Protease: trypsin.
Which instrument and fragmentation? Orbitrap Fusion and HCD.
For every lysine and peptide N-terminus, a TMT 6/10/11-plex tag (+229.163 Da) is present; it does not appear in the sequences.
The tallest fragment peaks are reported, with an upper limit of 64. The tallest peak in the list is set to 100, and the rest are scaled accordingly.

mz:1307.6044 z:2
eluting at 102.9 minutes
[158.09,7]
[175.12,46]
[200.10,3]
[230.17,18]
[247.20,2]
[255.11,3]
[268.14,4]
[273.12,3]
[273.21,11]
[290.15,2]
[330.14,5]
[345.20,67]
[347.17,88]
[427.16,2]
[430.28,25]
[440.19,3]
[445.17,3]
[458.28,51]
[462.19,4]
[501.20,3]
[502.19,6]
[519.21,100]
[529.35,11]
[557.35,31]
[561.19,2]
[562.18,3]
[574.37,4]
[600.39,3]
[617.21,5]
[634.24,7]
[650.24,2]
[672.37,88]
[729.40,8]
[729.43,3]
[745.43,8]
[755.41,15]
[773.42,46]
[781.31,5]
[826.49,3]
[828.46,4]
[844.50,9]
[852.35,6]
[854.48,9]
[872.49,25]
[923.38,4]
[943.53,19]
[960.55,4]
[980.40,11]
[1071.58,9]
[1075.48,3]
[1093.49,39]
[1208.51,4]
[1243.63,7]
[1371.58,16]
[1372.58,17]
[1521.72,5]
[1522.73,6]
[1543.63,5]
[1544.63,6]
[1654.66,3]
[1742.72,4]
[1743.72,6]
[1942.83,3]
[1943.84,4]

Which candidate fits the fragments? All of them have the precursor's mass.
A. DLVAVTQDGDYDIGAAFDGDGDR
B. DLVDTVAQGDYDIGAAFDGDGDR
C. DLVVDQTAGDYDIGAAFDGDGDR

DLVDTVAQGDYDIGAAFDGDGDR, labeled B. How many b and y ions does each candidate match? 20 for A, 26 for B and 20 for C.

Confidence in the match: 0.99
Peak annotations: 158.09 (y1-NH3) | 175.12 (y1) | 200.10 (internal AQ) | 230.17 (tag ion) | 273.12 (y2-NH3) | 290.15 (y2) | 330.14 (y3-NH3) | 345.20 (b1) | 347.17 (y3) | 430.28 (a2) | 445.17 (y4-NH3) | 458.28 (b2) | 462.19 (y4) | 501.20 (y5-H2O) | 502.19 (y5-NH3) | 519.21 (y5) | 529.35 (a3) | 557.35 (b3) | 617.21 (y6-NH3) | 634.24 (y6) | 672.37 (b4) | 745.43 (a5) | 755.41 (b5-H2O) | 773.42 (b5) | 781.31 (y7) | 844.50 (a6) | 852.35 (y8) | 854.48 (b6-H2O) | 872.49 (b6) | 923.38 (y9) | 943.53 (b7) | 980.40 (y10) | 1071.58 (b8) | 1075.48 (y11-H2O) | 1093.49 (y11) | 1208.51 (y12) | 1243.63 (b10) | 1371.58 (y13) | 1372.58 (y13 13C) | 1521.72 (b12) | 1522.73 (b12 13C) | 1543.63 (y15) | 1544.63 (y15 13C) | 1654.66 (y16-NH3) | 1742.72 (y17) | 1743.72 (y17 13C) | 1942.83 (y19) | 1943.84 (y19 13C)